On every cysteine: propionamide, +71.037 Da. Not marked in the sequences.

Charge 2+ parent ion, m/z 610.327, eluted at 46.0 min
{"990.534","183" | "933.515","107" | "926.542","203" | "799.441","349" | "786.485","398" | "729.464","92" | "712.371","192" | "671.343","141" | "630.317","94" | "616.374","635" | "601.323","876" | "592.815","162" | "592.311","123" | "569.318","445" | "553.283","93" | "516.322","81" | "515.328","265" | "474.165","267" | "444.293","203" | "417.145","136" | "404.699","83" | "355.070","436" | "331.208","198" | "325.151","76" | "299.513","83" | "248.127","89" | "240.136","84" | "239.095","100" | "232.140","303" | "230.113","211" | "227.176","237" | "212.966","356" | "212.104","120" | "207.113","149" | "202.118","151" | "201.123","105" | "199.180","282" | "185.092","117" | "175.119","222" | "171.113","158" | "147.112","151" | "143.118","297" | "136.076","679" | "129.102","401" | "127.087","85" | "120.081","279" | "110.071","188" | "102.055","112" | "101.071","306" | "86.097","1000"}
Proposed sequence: QTGM[Oxidation]GLTALVGR
Confidence: almost certain
Could also be: none found
Modified residues: oxidation on M4
Elemental formula: C50H90N16O17S
Explained intensity: 52%
Protein: Solute carrier family 22 member 7 (SLC22A7, A6QLW8)
Residues: 462-473
Species: Bos taurus
Neutral mass: 1218.639 Da
Peak identities:
m/z 175.119: y1
m/z 232.140: y2
m/z 331.208: y3
m/z 444.293: y4
m/z 515.328: y5
m/z 616.374: y6
m/z 729.464: y7
m/z 786.485: y8
m/z 933.515: y9
m/z 990.534: y10
m/z 230.113: b2
m/z 926.542: y10-CH4SO
m/z 212.104: b2-H2O
m/z 417.145: b4-NH3
m/z 474.165: b5-NH3
m/z 101.071: a1
m/z 202.118: a2
m/z 601.323: precursor-H2O++
m/z 143.118: internal GL-CO
m/z 171.113: internal GL
m/z 86.097: imm L/I

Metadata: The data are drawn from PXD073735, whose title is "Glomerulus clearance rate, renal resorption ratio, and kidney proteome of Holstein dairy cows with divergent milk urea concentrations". Biological source: Bos taurus. The digestion used trypsin. The mass spectrometer used for acquisition was Q Exactive HF.